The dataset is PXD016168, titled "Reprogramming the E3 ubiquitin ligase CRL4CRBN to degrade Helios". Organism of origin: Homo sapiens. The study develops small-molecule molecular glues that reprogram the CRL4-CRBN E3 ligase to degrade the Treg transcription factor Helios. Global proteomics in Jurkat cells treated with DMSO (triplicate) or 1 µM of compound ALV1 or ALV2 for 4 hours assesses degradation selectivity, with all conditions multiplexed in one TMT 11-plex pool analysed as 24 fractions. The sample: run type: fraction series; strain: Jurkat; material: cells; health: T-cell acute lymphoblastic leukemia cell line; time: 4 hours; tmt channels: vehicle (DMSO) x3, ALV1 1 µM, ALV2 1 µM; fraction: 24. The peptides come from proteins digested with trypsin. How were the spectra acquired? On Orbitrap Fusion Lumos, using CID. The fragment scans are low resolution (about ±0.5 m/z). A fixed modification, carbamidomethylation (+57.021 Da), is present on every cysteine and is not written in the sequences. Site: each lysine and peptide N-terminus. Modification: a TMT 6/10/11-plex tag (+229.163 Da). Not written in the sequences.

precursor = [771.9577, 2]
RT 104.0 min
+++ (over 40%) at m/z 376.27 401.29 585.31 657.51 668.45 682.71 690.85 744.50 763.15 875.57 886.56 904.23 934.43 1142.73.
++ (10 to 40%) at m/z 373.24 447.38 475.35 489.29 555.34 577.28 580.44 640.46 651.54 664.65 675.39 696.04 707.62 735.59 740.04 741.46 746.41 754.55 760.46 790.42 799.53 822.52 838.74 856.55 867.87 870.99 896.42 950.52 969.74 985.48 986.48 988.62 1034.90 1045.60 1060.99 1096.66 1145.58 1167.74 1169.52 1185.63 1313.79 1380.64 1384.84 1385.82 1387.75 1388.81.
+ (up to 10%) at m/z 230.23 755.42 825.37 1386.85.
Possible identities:
* GNPGIMSPLAK - 0.99
Mods: only the fixed ones
Intensity explained: 43%
Bond coverage: 8 of 10
Order taken from the database: G1-N2, P8-L9
Interpreted peaks:
a2	373.24
y1	376.27
b2	401.29
y2	447.38
b4	555.34
y4-NH3 or a5	640.46
y4	657.51
b5	668.45
y5	744.50
precursor-H2O++	763.15
b6	799.53
y6	875.57
b7	886.56
y7	988.62
y8	1045.60
b9	1096.66
y9	1142.73
b10	1167.74